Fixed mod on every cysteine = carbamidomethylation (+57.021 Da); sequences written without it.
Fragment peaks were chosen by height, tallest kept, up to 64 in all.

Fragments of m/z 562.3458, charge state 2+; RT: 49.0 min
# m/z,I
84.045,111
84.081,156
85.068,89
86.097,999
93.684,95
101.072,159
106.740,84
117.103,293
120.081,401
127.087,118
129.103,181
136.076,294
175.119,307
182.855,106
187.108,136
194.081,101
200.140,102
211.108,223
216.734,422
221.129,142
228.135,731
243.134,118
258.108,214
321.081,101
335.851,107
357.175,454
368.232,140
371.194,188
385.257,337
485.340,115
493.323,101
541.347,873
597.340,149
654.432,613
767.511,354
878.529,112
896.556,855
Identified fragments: 84.045 [imm(E-H2O)]; 86.097 [imm(L/I)]; 101.072 [imm(Q)]; 175.119 [y1+]; 200.140 [a2+]; 211.108 [b2-NH3+]; 228.135 [b2+]; 243.134 [internal-EL]; 258.108 [internal-QE]; 357.175 [b3+]; 368.232 [y3-NH3+]; 371.194 [internal-QEL]; 385.257 [y3+]; 541.347 [y5+]; 654.432 [y6+]; 767.511 [y7+]; 896.556 [y8+]
Peptide: VQELIGVPIR
Match confidence: secure
Error: +0.8 ppm | Share of listed intensity explained: 67% | Bond coverage: 6 of 9 | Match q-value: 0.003 | From protein: Adenylosuccinate synthase (CAUS1442_LOCUS11848, A0A7R9ZPE8) | Protein's organism: Craspedostauros australis | Order taken from the database: V1-Q2, G6-V7, P8-I9

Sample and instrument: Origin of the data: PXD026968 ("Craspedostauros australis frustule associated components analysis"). Derived from Craspedostauros australis. Proteomic characterization of frustule associated components (FACs) from the fouling diatom Craspedostauros australis, to identify the polypeptide (caFAP1) that forms the cell wall coating. Anion-exchange purified FACs were analysed as gel bands, and the whole urea/DTT cell wall extract was analysed in gel pieces. Sample details: material: frustule (cell wall) extract. Proteolysis was carried out with trypsin. Data acquired on Q Exactive HF.